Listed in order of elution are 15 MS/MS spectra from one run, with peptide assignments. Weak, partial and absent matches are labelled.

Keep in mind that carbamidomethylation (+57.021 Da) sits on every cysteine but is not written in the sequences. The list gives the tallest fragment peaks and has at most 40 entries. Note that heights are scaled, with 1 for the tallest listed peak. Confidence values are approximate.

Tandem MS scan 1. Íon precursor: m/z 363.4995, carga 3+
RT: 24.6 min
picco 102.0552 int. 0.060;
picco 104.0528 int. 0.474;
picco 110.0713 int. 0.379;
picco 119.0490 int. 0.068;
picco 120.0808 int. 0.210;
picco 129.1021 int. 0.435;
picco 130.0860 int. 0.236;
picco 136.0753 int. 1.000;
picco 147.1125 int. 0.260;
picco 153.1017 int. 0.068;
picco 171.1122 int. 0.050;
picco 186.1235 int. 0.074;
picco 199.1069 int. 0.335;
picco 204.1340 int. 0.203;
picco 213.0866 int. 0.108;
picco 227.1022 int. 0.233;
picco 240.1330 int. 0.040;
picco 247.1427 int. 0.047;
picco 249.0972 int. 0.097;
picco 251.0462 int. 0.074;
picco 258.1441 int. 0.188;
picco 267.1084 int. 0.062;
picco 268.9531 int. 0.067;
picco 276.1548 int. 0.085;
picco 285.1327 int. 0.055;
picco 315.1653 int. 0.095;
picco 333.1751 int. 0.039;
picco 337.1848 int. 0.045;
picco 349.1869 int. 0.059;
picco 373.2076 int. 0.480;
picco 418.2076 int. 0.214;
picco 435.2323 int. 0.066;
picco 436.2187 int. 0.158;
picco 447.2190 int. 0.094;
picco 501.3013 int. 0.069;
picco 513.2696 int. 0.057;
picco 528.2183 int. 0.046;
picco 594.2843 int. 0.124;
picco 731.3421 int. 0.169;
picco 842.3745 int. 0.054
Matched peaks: 147.1125 y1 +K, 204.1340 y2 +G, 333.1751 y3 +E, 447.2190 y4 +N, 594.2843 y5 +F, 731.3421 y6 +H, 129.1021 y1-H2O, 130.0860 y1-NH3, 186.1235 y2-H2O, 315.1653 y3-H2O, 842.3745 y7-H2O, 528.2183 int(EHFN), 102.0552 Imm-E, 104.0528 Imm-M, 110.0713 Imm-H, 120.0808 Imm-F
Sequence: MPEHFNEGK (confidence 99%)
Chemical formula: C47H69N13O15S | Share of listed intensity explained: 44% | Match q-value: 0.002 | From protein: Uncharacterized protein (HMPREF9195_01868, A0AA87NLK1)

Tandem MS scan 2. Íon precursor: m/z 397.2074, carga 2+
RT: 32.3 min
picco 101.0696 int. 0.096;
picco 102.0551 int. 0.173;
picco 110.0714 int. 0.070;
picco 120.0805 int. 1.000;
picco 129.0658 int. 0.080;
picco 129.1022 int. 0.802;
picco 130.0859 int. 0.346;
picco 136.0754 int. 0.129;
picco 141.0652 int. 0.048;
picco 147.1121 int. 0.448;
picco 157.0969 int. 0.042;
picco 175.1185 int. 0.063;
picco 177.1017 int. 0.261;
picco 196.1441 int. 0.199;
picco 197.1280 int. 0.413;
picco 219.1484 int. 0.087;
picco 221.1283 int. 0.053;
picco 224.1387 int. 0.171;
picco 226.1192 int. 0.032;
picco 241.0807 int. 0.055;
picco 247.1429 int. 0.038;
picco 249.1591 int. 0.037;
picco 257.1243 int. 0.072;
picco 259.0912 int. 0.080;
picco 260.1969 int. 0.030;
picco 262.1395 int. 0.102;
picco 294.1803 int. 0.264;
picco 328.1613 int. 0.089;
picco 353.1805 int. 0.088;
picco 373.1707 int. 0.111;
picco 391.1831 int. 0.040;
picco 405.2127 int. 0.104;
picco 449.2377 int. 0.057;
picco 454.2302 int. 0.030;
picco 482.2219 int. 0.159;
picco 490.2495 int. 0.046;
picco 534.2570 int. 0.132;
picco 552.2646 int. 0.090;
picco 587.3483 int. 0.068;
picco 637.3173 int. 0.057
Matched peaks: 147.1121 y1 +K, 262.1395 y2 +D, 391.1831 y3 +E, 490.2495 y4 +V, 637.3173 y5 +F, 157.0969 b2 +GV, 130.0859 y1-NH3, 373.1707 y3-H2O, 129.1022 a2, 219.1484 int(VF-CO), 247.1429 int(VF), 102.0551 Imm-E, 120.0805 Imm-F
Sequence: GVFVEDK (confidence 90%)
Chemical formula: C36H56N8O12 | Share of listed intensity explained: 53% | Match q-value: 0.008 | From protein: Guanylate cyclase domain-containing protein (HMPREF9195_01844, A0AA87TEE1)

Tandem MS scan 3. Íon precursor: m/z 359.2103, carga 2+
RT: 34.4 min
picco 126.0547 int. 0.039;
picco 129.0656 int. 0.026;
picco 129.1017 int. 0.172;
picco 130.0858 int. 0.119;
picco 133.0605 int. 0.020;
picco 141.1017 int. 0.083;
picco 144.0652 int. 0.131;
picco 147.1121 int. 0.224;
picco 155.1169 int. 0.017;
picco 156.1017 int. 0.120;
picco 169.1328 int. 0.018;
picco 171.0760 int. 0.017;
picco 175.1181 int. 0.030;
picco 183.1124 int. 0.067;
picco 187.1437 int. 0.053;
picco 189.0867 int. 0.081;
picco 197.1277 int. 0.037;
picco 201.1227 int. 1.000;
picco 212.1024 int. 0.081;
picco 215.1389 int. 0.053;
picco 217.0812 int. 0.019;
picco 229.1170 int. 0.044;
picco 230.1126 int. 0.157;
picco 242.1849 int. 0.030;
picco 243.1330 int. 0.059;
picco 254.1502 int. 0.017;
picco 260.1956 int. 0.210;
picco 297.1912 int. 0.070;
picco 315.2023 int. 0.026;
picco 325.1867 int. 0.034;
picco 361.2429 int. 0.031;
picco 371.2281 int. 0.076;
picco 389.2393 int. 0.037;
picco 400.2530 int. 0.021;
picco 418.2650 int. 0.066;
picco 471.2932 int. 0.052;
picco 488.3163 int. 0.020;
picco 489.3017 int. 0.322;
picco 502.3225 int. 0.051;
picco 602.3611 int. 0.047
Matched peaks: 147.1121 y1 +K, 260.1956 y2 +L, 361.2429 y3 +T, 418.2650 y4 +G, 489.3017 y5 +A, 229.1170 b2 +DI, 129.1017 y1-H2O, 130.0858 y1-NH3, 242.1849 y2-H2O, 400.2530 y4-H2O, 471.2932 y5-H2O, 201.1227 a2, 129.0656 int(AG), 187.1437 int(TL-CO), 197.1277 int(TL-H2O), 212.1024 int(AGT-H2O), 215.1389 int(TL), 230.1126 int(AGT)
Sequence: DIAGTLK (confidence 90%)
Chemical formula: C31H56N8O11 | Share of listed intensity explained: 71% | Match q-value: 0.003 | From protein: Sulphur transport domain-containing protein (HMPREF9195_00915, A0AA87NQR3)

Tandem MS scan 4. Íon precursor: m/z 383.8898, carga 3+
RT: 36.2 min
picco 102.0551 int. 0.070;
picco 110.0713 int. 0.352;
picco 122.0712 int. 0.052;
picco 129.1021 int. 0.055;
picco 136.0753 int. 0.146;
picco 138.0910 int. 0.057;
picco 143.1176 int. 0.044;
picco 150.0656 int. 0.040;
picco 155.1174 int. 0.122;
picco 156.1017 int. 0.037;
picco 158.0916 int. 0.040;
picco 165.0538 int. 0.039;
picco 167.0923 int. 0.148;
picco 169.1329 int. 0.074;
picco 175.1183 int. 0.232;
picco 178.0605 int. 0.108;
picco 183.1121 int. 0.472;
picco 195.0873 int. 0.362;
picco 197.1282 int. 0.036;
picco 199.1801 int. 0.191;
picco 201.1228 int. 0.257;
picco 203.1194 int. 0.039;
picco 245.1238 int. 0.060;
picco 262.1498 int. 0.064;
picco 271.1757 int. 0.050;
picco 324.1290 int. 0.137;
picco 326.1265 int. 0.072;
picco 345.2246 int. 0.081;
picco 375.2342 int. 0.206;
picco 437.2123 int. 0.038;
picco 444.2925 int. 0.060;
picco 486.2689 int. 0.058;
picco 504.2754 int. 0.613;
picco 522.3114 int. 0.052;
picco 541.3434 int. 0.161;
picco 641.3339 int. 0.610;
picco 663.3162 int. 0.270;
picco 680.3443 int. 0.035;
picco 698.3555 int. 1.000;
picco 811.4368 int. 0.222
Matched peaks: -
Sequence: none found
Some peaks fit a peptide that may have been co-isolated: EVLIGHEISR (3+, m/z 384.88): 175.1183 y1, 262.1498 y2, 375.2342 y3, 504.2754 y4, 641.3339 y5, 698.3555 y6, 811.4368 y7

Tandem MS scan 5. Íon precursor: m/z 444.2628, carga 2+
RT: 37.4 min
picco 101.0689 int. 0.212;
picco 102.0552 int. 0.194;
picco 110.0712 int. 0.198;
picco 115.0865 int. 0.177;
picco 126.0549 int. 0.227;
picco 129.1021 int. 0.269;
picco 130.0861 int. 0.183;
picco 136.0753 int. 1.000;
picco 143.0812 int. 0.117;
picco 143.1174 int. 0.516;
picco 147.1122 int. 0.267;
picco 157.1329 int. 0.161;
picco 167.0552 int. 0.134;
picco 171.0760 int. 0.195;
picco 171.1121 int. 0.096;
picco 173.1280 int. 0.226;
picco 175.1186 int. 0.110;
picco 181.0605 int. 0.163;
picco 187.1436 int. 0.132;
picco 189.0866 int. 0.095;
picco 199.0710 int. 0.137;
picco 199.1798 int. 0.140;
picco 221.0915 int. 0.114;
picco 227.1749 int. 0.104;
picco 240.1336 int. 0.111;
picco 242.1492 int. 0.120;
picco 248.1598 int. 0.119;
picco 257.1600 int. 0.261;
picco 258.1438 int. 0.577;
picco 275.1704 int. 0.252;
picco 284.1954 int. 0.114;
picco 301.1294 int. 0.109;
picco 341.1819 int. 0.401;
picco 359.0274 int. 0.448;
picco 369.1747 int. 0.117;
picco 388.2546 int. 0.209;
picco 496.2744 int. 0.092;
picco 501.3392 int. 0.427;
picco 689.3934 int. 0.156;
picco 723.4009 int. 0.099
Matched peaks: 147.1122 y1 +K, 275.1704 y2 +Q, 388.2546 y3 +L, 501.3392 y4 +L, 129.1021 y1-H2O, 130.0861 y1-NH3, 257.1600 y2-H2O, 258.1438 y2-NH3, 199.0710 b2-H2O, 369.1747 b4-H2O, 723.4009 b7-H2O, 102.0552 a1, 189.0866 a2, 284.1954 int(GIL)
Sequence: ESGILLQK (confidence 90%)
Chemical formula: C39H70N10O13 | Share of listed intensity explained: 36%

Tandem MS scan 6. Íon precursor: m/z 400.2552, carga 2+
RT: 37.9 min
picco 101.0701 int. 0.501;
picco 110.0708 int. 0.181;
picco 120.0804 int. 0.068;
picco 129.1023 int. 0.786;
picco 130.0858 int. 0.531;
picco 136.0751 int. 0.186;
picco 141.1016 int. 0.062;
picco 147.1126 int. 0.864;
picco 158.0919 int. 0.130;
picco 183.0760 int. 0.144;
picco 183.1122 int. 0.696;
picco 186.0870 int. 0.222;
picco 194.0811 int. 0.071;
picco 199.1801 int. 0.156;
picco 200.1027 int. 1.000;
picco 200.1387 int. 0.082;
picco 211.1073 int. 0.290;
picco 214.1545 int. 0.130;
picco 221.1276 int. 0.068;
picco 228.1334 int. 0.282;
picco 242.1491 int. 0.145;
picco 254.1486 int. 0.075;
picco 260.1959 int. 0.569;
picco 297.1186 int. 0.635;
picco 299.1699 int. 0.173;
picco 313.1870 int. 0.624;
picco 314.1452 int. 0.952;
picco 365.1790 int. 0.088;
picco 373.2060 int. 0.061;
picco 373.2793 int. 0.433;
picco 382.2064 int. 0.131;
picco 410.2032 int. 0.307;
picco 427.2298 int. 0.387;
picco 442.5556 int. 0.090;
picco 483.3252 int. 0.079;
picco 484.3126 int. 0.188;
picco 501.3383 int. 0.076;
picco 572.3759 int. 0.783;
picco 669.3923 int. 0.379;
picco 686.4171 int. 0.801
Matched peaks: 147.1126 y1 +K, 260.1959 y2 +L, 373.2793 y3 +L, 501.3383 y4 +Q, 572.3759 y5 +A, 686.4171 y6 +N, 228.1334 b2 +LN, 299.1699 b3 +A, 427.2298 b4 +Q, 129.1023 y1-H2O, 130.0858 y1-NH3, 483.3252 y4-H2O, 484.3126 y4-NH3, 669.3923 y6-NH3, 211.1073 b2-NH3, 410.2032 b4-NH3, 200.1387 a2, 158.0919 int(NA-CO), 186.0870 int(NA), 200.1027 int(AQ), 214.1545 int(QL-CO), 242.1491 int(QL), 313.1870 int(AQL), 314.1452 int(NAQ), 101.0701 Imm-Q
Sequence: LNAQLLK (confidence 95%)
Chemical formula: C36H66N10O10 | Share of listed intensity explained: 80% | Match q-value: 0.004

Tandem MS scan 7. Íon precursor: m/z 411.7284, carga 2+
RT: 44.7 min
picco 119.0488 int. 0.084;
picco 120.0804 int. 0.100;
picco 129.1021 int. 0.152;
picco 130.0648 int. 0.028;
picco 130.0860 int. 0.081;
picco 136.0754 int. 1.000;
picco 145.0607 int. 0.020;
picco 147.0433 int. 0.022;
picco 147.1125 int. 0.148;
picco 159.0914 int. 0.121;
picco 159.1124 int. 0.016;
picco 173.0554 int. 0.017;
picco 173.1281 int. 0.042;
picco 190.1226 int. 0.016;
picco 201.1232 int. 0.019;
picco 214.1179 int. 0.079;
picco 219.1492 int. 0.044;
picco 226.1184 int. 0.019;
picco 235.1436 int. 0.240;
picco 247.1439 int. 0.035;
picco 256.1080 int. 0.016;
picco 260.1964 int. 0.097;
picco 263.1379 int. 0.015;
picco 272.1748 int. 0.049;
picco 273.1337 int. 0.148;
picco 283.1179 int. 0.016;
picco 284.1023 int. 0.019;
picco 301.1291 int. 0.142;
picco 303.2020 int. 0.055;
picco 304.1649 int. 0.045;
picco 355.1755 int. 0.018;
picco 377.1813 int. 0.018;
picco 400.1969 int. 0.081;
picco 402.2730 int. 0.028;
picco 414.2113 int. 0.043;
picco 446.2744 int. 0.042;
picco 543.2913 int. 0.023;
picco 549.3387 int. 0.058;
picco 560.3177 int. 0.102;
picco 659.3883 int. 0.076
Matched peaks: -
Sequence: no confident match

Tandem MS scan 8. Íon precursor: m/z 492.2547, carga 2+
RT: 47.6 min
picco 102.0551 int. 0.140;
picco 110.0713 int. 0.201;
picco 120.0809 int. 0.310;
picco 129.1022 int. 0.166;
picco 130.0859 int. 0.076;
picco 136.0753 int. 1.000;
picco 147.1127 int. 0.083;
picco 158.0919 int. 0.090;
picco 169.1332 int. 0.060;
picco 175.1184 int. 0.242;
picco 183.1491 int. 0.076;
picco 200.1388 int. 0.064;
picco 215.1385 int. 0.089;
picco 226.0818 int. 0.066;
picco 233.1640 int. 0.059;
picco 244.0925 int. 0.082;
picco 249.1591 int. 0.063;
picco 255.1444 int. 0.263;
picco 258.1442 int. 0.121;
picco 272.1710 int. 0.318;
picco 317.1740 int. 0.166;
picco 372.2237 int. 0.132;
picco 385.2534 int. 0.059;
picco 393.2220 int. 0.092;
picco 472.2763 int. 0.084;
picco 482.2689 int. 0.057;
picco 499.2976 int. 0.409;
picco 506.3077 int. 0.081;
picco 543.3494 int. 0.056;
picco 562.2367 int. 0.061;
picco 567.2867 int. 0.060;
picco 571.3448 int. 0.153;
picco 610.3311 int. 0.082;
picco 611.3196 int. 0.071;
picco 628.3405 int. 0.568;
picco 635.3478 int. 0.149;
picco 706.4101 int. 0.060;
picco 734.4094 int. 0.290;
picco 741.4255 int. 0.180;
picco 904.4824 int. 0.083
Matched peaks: 147.1127 y1 +K, 472.2763 b4, 635.3478 b5 +Y, 129.1022 y1-H2O, 130.0859 y1-NH3, 102.0551 Imm-E, 136.0753 Imm-Y
Sequence: TEKIYDSK (confidence 45%); alternatively other (confidence 55%)
Likely also present: KETIVYIENIPR (3+, m/z 492.28): 175.1184 y1, 258.1442 b2, 272.1710 y2, 385.2534 y3, 499.2976 y4, 571.3448 b5, 628.3405 y5, 734.4094 b6, 741.4255 y6, 904.4824 y7

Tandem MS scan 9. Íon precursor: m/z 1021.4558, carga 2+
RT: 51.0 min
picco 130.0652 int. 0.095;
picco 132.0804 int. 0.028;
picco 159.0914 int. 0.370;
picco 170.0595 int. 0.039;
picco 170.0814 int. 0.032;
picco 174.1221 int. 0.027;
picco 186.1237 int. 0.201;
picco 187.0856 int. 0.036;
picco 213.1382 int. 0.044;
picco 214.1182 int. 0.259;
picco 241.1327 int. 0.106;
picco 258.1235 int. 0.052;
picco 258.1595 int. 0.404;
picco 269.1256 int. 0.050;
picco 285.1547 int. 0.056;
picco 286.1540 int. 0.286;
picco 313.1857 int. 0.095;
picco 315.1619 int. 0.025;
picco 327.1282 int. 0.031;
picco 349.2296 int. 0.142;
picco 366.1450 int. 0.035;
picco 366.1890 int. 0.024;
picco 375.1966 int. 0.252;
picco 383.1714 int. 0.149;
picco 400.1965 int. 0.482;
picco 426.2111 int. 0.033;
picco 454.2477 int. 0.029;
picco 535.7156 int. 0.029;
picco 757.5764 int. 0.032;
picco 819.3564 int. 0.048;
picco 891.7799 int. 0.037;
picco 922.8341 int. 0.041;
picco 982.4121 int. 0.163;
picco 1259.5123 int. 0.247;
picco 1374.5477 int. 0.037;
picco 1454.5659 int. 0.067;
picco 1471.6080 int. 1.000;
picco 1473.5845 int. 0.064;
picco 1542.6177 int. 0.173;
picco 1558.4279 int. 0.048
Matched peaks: -
Sequence: unassigned
Some peaks fit a peptide that may have been co-isolated: WVNVAPDNYYSNQDAER (2+, m/z 1020.95): 286.1540 b2, 375.1966 y3, 400.1965 b3, 819.3564 y7, 1374.5477 y11, 1471.6080 y12

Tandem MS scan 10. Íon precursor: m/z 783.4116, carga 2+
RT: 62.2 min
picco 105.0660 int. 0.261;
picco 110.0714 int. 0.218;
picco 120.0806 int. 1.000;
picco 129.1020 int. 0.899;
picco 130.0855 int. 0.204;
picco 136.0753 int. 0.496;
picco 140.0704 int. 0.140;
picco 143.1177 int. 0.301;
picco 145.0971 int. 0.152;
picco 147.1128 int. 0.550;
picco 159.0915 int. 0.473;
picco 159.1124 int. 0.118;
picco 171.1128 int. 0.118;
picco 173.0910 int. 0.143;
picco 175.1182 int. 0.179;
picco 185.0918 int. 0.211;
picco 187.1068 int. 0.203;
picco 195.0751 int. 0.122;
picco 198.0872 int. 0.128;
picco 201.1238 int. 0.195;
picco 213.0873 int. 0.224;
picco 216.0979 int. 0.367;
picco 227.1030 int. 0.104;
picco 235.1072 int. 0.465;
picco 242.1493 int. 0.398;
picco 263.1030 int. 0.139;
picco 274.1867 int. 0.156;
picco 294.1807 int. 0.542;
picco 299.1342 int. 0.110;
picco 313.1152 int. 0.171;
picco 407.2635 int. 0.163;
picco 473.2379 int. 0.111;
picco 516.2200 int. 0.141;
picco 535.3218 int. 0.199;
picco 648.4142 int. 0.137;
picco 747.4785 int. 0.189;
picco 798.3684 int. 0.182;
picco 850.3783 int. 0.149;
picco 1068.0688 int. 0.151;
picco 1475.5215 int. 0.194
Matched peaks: 147.1128 y1 +K, 294.1807 y2 +F, 407.2635 y3 +L, 535.3218 y4 +Q, 648.4142 y5 +L, 747.4785 y6 +V, 129.1020 y1-H2O, 130.0855 y1-NH3, 213.0873 b2-H2O, 120.0806 Imm-F
Sequence: ETSQNSTAVLQLFK (confidence 90%)
Chemical formula: C68H112N18O24 | Share of listed intensity explained: 39% | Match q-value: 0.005 | From protein: M23ase beta-sheet core domain-containing protein (HMPREF9195_00746, A0AA87NU06)

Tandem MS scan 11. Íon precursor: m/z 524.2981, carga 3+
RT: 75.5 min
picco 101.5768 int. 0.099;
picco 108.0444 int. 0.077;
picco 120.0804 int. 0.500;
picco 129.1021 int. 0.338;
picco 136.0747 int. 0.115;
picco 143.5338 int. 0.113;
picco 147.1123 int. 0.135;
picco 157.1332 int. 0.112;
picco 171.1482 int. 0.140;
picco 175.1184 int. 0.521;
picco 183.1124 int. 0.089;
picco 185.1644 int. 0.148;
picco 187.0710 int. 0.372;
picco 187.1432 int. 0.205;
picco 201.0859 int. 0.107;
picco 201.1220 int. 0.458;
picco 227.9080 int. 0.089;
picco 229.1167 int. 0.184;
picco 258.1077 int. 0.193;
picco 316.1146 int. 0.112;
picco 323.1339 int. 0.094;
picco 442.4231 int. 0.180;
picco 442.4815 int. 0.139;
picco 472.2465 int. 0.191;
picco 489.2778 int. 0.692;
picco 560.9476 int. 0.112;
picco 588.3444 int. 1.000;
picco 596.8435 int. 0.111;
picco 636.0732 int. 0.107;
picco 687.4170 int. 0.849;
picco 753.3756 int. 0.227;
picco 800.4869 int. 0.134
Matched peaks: -
Sequence: no peptide assigned

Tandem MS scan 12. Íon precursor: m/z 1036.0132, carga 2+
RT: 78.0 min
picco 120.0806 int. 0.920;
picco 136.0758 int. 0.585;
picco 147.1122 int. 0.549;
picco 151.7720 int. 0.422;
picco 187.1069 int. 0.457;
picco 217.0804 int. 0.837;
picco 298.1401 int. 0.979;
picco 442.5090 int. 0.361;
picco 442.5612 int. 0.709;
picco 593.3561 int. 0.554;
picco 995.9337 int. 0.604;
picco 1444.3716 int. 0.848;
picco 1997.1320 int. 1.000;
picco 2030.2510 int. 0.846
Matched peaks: -
Sequence: no peptide assigned

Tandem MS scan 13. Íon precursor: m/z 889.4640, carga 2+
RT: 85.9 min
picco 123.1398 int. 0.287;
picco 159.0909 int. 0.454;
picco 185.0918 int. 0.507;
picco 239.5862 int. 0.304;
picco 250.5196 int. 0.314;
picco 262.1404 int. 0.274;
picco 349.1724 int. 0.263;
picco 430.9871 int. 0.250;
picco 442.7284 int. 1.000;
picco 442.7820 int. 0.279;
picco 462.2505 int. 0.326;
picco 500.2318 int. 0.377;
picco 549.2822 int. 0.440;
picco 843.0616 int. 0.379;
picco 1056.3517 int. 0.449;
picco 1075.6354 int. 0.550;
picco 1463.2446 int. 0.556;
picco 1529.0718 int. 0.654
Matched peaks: 262.1404 y2 +DK, 349.1724 y3 +S, 462.2505 y4 +L, 549.2822 y5 +S, 500.2318 b5-H2O, 159.0909 Imm-W
Sequence: DSITTWEILAVSLSDK (confidence 80%); alternatively other (confidence 20%)

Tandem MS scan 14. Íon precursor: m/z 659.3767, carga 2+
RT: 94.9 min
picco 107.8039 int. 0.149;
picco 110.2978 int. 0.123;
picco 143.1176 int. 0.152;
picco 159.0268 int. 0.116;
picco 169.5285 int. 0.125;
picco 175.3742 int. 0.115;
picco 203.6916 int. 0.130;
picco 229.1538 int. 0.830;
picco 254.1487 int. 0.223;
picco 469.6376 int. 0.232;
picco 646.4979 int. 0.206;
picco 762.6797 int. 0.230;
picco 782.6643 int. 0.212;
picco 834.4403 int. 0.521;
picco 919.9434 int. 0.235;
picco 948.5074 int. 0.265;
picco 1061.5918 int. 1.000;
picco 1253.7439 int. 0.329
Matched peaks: -
Sequence: unknown

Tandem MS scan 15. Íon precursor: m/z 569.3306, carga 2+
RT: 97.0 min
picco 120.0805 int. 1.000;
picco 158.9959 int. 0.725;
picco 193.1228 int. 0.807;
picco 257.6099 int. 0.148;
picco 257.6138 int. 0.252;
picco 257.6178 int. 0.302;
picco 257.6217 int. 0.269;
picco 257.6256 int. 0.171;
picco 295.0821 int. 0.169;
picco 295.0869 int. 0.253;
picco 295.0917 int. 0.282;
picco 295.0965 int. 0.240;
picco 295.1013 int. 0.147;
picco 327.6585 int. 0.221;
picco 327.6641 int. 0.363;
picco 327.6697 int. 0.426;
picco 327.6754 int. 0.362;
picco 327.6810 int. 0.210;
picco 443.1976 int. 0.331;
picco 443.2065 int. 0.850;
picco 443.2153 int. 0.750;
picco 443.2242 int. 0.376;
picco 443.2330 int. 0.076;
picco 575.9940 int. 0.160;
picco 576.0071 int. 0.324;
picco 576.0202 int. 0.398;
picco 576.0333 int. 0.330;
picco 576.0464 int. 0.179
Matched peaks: -
Sequence: no confident match

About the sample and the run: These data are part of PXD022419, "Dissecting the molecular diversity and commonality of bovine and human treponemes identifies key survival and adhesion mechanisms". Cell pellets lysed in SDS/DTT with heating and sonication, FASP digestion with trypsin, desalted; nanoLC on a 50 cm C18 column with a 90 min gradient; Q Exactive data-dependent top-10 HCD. The sample: material: cell pellet. Digest: trypsin. The measurements were made on Q Exactive.